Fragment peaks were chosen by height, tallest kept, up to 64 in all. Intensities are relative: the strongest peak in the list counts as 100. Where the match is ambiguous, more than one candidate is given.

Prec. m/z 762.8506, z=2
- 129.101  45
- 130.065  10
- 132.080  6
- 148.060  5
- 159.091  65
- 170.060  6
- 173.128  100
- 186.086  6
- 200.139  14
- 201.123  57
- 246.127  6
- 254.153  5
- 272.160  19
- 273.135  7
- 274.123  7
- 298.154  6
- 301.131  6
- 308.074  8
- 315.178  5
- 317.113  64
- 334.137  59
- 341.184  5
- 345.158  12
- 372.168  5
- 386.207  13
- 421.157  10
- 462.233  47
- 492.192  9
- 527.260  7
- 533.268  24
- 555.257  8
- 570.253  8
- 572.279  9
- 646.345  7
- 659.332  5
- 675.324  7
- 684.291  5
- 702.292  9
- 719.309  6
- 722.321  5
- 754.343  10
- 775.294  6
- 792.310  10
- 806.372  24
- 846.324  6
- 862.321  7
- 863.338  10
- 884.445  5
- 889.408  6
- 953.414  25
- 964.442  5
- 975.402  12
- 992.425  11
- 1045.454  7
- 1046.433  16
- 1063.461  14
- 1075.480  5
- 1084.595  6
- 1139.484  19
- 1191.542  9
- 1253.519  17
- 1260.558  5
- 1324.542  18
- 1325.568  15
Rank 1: SLANWM(ox)C(cam)LAKWE
Assignment confidence: very strong
PTMs: oxidation on M6 and carbamidomethylation on C7
Molecular formula: C68H101N17O19S2
Calculated monoisotopic mass: 1523.6901 Da
Share of listed intensity explained: 68%
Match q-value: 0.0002
From protein: Lysozyme C (LYZ, P61626)
Protein positions: 42-53
Stretches of unproven order: S1-L2
Fragment matches:
- 129.101  45 <?>
- 130.065  10 <?>
- 132.080  6 <?>
- 148.060  5 <y1>
- 159.091  65 <W immonium>
- 170.060  6 <?>
- 173.128  100 <a2>
- 186.086  6 <internal-AN>
- 200.139  14 <internal-AK>
- 201.123  57 <b2>
- 246.127  6 <?>
- 254.153  5 <b3-H2O>
- 272.160  19 <b3>
- 273.135  7 <?>
- 274.123  7 <?>
- 298.154  6 <?>
- 301.131  6 <?>
- 308.074  8 <?>
- 315.178  5 <internal-KW>
- 317.113  64 <?>
- 334.137  59 <y2>
- 341.184  5 <?>
- 345.158  12 <internal-C(cam)LA>
- 372.168  5 <?>
- 386.207  13 <b4>
- 421.157  10 <internal-M(ox)C(cam)L>
- 462.233  47 <y3>
- 492.192  9 <internal-M(ox)C(cam)LA>
- 527.260  7 <?>
- 533.268  24 <y4>
- 555.257  8 <b5-NH3>
- 570.253  8 <y8^2>
- 572.279  9 <b5>
- 646.345  7 <y5>
- 659.332  5 <?>
- 675.324  7 <?>
- 684.291  5 <?>
- 702.292  9 <b6-NH3>
- 719.309  6 <b6>
- 722.321  5 <?>
- 754.343  10 <p-NH3^2>
- 775.294  6 <?>
- 792.310  10 <?>
- 806.372  24 <y6>
- 846.324  6 <?>
- 862.321  7 <b7-NH3>
- 863.338  10 <?>
- 884.445  5 <?>
- 889.408  6 <?>
- 953.414  25 <y7>
- 964.442  5 <?>
- 975.402  12 <b8-NH3>
- 992.425  11 <b8>
- 1045.454  7 <b9-H2O>
- 1046.433  16 <b9-NH3>
- 1063.461  14 <b9>
- 1075.480  5 <?>
- 1084.595  6 <?>
- 1139.484  19 <y8>
- 1191.542  9 <b10>
- 1253.519  17 <y9>
- 1260.558  5 <?>
- 1324.542  18 <?>
- 1325.568  15 <?>

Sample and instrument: Sampled organism(s): Homo sapiens. Sample details: material: tear fluid; extract: endogenous peptides (10 kDa filtrate). Enzyme field: none; sample not digested. Instrument: Orbitrap Eclipse, HCD.